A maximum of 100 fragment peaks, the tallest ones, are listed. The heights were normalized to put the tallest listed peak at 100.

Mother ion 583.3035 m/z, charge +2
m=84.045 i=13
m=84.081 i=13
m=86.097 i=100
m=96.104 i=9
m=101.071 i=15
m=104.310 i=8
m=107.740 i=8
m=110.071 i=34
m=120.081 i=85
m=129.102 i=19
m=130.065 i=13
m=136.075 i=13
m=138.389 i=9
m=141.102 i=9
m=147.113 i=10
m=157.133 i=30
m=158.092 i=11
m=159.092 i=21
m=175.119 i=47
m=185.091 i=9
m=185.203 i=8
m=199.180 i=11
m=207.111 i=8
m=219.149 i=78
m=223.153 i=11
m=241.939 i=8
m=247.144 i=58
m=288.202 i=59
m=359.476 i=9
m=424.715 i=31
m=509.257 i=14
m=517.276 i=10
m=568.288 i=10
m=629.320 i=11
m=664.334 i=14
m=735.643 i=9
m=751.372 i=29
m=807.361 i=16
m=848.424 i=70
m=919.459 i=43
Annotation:
m/z 86.10: imm(L/I)
m/z 120.08: imm(F)
m/z 158.09: y(1)-NH3
m/z 175.12: y(1)
m/z 185.09: internal PS
m/z 219.15: a(2)
m/z 247.14: b(2)
m/z 288.20: y(2)
m/z 424.72: y(7)²⁺
m/z 517.28: y(4)
m/z 664.33: y(5)
m/z 751.37: y(6)
m/z 848.42: y(7)
m/z 919.46: y(8)
Likeliest peptide: FVAPSFNDIR (firm, 99%)
Mods: none
Calculated monoisotopic mass: 1164.5928 Da
Share of listed intensity explained: 65%
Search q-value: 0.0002
Source protein: IMP-specific 5'-nucleotidase 1 (ASPBRDRAFT_210144, A0A1L9U987)
Stretches of unproven order: F1-V2, N7-D8

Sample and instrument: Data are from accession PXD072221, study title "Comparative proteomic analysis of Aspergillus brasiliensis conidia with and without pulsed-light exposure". The specimen is from Aspergillus brasiliensis CBS 101740. Proteins briefly migrated in SDS-PAGE, excised as a single band, cysteines alkylated, trypsin digested; label-free LC-MS/MS on a Q Exactive HF. Conditions of this sample: strain: CBS 101740; material: conidia; treatment: pulsed light; dose: 1.24 J/cm2. The enzyme used for digestion was trypsin. The instrument in this experiment was Q Exactive HF.